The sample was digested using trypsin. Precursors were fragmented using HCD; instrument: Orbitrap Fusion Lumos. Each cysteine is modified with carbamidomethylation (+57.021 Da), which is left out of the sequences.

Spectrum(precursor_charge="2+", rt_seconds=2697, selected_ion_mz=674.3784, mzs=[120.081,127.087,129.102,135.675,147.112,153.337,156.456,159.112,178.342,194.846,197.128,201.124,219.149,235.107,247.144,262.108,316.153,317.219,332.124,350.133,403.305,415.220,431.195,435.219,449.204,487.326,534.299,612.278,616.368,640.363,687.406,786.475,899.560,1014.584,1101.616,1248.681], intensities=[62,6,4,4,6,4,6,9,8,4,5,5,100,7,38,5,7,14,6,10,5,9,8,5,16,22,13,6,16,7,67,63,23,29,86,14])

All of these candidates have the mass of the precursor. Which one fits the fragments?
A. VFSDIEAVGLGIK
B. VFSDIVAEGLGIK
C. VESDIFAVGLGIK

VFSDIVAEGLGIK (B).

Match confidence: firm, 99%
Explained peaks:
a2+: 219.15
y11+: 1101.62
y7+: 687.41
y8+: 786.48
imm(F): 120.08
b2+: 247.14
y10+: 1014.58
y9+: 899.56
y5+: 487.33
b4+: 449.20
y6+: 616.37
y3+: 317.22
y12+: 1248.68
int(FSD): 350.13
int(SDIV): 415.22
b4-H2O+: 431.20
int(SDI): 316.15
int(FS): 235.11
int(FSD-H2O): 332.12
y1+: 147.11
y1-H2O+: 129.10